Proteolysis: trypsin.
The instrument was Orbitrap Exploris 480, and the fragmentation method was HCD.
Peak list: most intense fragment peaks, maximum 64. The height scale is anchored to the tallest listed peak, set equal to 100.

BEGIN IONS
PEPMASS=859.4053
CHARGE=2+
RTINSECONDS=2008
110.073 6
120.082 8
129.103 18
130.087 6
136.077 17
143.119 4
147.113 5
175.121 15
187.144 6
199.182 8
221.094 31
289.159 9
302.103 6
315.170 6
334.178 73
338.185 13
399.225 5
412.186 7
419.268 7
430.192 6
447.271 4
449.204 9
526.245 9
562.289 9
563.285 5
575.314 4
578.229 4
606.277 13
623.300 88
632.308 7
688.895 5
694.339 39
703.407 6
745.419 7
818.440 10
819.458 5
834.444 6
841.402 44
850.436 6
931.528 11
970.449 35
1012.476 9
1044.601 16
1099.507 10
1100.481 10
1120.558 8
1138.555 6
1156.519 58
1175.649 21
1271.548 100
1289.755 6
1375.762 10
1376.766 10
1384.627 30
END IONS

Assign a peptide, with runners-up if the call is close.
YGIIDGEEFAPGMYR
Posterior probability: 99%

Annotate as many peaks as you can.
imm(F) at 120.082, imm(Y) at 136.077, y1 at 175.121, b2 at 221.094, b3 at 334.178, y2 at 338.185, GIID internal at 399.225, y4 at 526.245, b5 at 562.289, y5-NH3 at 606.277, y5 at 623.300, y6 at 694.339, y7 at 841.402, y8 at 970.449, y9 at 1099.507, y10 at 1156.519, y11 at 1271.548, y12 at 1384.627